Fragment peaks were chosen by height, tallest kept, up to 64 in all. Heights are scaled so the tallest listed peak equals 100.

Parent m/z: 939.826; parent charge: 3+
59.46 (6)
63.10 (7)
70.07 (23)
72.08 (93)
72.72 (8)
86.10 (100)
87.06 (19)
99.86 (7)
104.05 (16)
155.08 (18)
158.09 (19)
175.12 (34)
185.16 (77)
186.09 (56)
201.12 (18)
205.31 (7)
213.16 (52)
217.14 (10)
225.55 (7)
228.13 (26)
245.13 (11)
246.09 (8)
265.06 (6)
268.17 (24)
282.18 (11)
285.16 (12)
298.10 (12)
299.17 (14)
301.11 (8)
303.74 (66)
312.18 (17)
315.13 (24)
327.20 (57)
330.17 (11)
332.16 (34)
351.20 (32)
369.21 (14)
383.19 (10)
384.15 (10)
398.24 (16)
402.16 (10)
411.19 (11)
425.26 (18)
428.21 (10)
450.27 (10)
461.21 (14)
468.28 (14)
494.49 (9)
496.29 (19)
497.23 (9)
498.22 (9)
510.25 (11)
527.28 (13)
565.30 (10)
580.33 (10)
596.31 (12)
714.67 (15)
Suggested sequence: VLNAESIMIPGLTVNADTDGPNVALHR, probability 0.90
Calculated mass: 2816.4491 Da; Backbone bonds with an ion: 8 of 26; Order taken from the database: V1-L2, S6-V23
Fragment annotation:
- 175.12: y1
- 312.18: y2
- 425.26: y3
- 496.29: y4
- 213.16: b2
- 327.20: b3
- 398.24: b4
- 527.28: b5
- 158.09: y1-NH3
- 510.25: b5-NH3
- 596.31: b6-H2O
- 185.16: a2
- 155.08: PG internal
- 186.09: NA internal
- 201.12: SI internal
- 217.14: IM-CO internal
- 228.13: LN internal
- 245.13: IM internal
- 268.17: IPG internal
- 285.16: VNA internal
- 299.17: LNA internal
- 301.11: NAD internal
- 315.13: NAE internal
- 330.17: ESI internal
- 332.16: SIM internal
- 369.21: PGLT internal
- 384.15: DGPN internal
- 402.16: NAES internal
- 428.21: LNAE internal
- 461.21: ESIM internal
- 70.07: imm(P)
- 72.08: imm(V)
- 86.10: imm(L/I)
- 87.06: imm(N)
- 104.05: imm(M)

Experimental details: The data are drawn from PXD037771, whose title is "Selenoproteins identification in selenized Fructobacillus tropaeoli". Taxon: Fructobacillus tropaeoli. Conditions of this sample: strain: CRL 2034; material: cell-free extract; medium: MRSf; time: 24 h growth; extract: size-exclusion chromatography selenium peak fraction, trypsin digest. Proteins were cut into peptides with trypsin. MS/MS on Q Exactive HF, fragmentation by HCD.